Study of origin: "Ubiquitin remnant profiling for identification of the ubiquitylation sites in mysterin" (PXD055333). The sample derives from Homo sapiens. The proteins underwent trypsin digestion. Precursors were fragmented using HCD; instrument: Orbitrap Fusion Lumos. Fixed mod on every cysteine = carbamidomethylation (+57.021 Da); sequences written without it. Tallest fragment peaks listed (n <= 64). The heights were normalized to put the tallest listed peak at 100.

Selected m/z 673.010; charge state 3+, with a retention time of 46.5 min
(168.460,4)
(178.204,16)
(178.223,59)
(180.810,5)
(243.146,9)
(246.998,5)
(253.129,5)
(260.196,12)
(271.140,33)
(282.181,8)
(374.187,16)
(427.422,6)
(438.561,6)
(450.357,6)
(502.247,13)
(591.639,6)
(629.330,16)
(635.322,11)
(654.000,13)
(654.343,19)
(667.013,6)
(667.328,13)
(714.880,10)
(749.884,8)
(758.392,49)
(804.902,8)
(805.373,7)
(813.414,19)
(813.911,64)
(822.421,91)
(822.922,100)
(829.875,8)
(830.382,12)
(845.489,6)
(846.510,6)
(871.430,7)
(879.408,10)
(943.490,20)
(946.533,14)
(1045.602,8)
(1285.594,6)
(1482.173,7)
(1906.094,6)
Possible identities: {"MK(gg)QSNNEANLREEVLK": "90%"}
Modified residues: a diglycine remnant of ubiquitin on K2 | Molecular formula: C82H141N27O30S | Calculated monoisotopic mass: 2016.0058 Da | Matched intensity: 62% | Backbone bonds with an ion: 6 of 15 | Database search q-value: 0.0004 | Protein: Programmed cell death 6-interacting protein (PDCD6IP, Q8WUM4) | Location: 639-654 | Species: Homo sapiens | Measured neutral mass: 2016.008 Da | Order not fixed by the main ion series: N5-E13, L15-K16
Ions assigned:
(168.460,4) = unassigned
(178.204,16) = unassigned
(178.223,59) = unassigned
(180.810,5) = unassigned
(243.146,9) = unassigned
(246.998,5) = unassigned
(253.129,5) = unassigned
(260.196,12) = y2
(271.140,33) = unassigned
(282.181,8) = unassigned
(374.187,16) = b2
(427.422,6) = unassigned
(438.561,6) = unassigned
(450.357,6) = unassigned
(502.247,13) = b3
(591.639,6) = unassigned
(629.330,16) = y15(3+)
(635.322,11) = unassigned
(654.000,13) = unassigned
(654.343,19) = unassigned
(667.013,6) = precursor-H2O(3+)
(667.328,13) = precursor-NH3(3+)
(714.880,10) = y12(2+)
(749.884,8) = y13-NH3(2+)
(758.392,49) = y13(2+)
(804.902,8) = unassigned
(805.373,7) = unassigned
(813.414,19) = y14-H2O(2+)
(813.911,64) = y14-NH3(2+)
(822.421,91) = y14(2+)
(822.922,100) = y14(2+) iso1
(829.875,8) = b13(2+)
(830.382,12) = b13(2+) iso1
(845.489,6) = unassigned
(846.510,6) = unassigned
(871.430,7) = unassigned
(879.408,10) = b14(2+)
(943.490,20) = y15(2+)
(946.533,14) = unassigned
(1045.602,8) = unassigned
(1285.594,6) = unassigned
(1482.173,7) = unassigned
(1906.094,6) = unassigned